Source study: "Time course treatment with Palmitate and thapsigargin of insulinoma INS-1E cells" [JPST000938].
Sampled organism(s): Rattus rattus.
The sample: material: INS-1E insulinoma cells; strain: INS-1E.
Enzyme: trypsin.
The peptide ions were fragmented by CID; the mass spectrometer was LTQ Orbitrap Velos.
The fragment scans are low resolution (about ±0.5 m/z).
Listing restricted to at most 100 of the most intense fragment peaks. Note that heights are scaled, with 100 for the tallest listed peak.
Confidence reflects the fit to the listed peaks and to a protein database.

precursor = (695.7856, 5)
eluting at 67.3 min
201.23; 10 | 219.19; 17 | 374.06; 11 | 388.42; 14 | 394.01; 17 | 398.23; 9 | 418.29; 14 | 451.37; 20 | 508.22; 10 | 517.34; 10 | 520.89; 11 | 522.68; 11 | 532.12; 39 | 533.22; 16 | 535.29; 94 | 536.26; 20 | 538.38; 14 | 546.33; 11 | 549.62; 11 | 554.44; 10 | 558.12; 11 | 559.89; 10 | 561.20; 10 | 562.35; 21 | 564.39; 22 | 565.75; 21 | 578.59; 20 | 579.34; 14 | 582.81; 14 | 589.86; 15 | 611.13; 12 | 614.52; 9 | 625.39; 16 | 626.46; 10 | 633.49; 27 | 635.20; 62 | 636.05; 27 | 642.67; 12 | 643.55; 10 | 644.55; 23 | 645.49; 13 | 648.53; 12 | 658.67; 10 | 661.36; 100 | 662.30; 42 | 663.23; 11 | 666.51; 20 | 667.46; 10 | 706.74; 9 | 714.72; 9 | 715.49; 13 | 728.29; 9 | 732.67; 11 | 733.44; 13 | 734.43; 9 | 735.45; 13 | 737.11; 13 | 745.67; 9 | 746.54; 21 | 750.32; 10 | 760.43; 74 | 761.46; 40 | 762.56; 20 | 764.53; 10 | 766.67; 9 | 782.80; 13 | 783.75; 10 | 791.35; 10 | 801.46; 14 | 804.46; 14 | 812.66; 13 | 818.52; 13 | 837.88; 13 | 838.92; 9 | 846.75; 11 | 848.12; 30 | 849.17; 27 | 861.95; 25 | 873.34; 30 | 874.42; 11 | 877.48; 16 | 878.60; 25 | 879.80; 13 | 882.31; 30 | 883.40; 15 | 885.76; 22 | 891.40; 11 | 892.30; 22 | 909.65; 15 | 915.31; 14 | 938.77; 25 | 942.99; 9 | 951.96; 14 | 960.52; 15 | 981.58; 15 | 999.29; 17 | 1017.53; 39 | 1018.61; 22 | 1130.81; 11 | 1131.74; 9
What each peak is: {"y3 +NER": 418.29, "y4 +N": 532.12, "y5 +E": 661.36, "y6 +V": 760.43, "y8 +SL": 960.52, "y9 +G": 1017.53, "y13 2+": 882.31, "y14 2+ +L": 938.77, "b2 +[iTRAQ8plex]-TE": 535.29, "b4 +PT": 733.44, "b5 +A": 804.46, "b2-H2O": 517.34, "b13-H2O 2+": 848.12, "y4 isotope": 533.22, "b2 isotope": 536.26, "y5 isotope": 662.30, "y6 isotope": 761.46, "y9 isotope": 1018.61}
Sequences that fit:
- [iTRAQ8plex]-TEPTAQQNLALQLAEK[iTRAQ8plex]LGSLVENNER	firm
PTMs: an iTRAQ 8-plex tag on the N-terminus and an iTRAQ 8-plex tag on K16
Monoisotopic mass: 3473.8939 Da
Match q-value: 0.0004